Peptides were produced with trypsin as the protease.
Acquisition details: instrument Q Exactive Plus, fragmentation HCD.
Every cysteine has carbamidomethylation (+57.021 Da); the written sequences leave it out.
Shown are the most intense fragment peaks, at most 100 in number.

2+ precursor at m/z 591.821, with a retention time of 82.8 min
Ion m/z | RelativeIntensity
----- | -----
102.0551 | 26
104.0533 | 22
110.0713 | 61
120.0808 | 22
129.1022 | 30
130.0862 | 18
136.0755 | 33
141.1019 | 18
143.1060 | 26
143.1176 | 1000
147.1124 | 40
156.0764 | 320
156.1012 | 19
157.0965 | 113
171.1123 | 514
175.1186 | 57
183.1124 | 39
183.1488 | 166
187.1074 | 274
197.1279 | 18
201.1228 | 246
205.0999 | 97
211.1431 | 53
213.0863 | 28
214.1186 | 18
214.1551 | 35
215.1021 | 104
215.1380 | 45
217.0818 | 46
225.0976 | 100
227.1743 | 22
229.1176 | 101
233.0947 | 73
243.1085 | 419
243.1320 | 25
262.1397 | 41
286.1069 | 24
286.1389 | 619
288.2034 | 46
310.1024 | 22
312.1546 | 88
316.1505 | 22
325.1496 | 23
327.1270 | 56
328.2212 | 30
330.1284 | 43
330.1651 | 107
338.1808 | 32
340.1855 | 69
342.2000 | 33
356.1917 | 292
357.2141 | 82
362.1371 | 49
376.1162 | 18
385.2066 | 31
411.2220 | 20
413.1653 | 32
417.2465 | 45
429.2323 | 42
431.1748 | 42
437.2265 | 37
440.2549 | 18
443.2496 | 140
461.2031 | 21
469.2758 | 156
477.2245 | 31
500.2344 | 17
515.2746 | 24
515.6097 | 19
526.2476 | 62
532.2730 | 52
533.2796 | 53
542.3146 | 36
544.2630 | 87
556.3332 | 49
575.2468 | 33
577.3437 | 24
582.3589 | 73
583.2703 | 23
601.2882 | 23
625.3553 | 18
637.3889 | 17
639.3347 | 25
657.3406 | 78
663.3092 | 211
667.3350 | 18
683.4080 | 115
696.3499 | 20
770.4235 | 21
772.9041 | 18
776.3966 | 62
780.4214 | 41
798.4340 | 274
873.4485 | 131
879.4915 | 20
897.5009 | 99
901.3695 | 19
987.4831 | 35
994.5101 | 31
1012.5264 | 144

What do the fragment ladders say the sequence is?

The precursor at m/z 591.821 with charge 2+ has a neutral mass of 1181.627 Da.

Beginning at water plus a proton (19.018), read the y ions from the C-terminus:
y1 156.0764: +137.0586 = H
y2 243.1085: +87.0321 = S
y3 356.1917: +113.0832 = L/I
y4 469.2758: +113.0841 = L/I
y5 582.3589: +113.0831 = L/I
y6 683.4080: +101.0491 = T
y7 798.4340: +115.0260 = D
y8 897.5009: +99.0669 = V
y9 1012.5264: +115.0255 = D
Spacing between the final y ion and MH+: 170.11 = a gap that could be A + V, or G + L/I

Starting from a proton (1.007), the b series reads from the N-terminus:
b2 171.1123: +170.1050 = a gap that could be A + V, or G + L/I
b3 286.1389: +115.0266 = D
b4 385.2066: +99.0677 = V
b5 500.2344: +115.0278 = D

Partial sequence: [170.1050 Da]DVDTLLLSH. L = Leu or Ile.

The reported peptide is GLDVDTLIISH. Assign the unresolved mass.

170.1050 = GL (calculated 170.106)
Its calculated mass is 1181.629 Da, and the precursor gives 1181.627.

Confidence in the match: 0.99
Annotation: imm. H = 110.0713, a2 = 143.1176, y1 = 156.0764, b2 = 171.1123, int. IS-H2O = 183.1124, int. DV-CO = 187.1074, int. TL-H2O = 197.1279, int. IS = 201.1228, int. DV = 215.1021, int. TL = 215.1380, int. DT = 217.0818, y2-H2O = 225.0976, int. LI = 227.1743, int. LD = 229.1176, y2 = 243.1085, b3 = 286.1389, int. DTL-H2O = 312.1546, int. VDT = 316.1505, int. TLI = 328.2212, int. DVD = 330.1284, int. DTL = 330.1651, y3-H2O = 338.1808, y3 = 356.1917, a4 = 357.2141, b4 = 385.2066, int. VDTL = 429.2323, int. DVDT = 431.1748, int. DTLI = 443.2496, y4 = 469.2758, b5 = 500.2344, y5 = 582.3589, b6-H2O = 583.2703, y6 = 683.4080, b7-H2O = 696.3499, y7-H2O = 780.4214, y7 = 798.4340, y8-H2O = 879.4915, y8 = 897.5009, y9-H2O = 994.5101, y9 = 1012.5264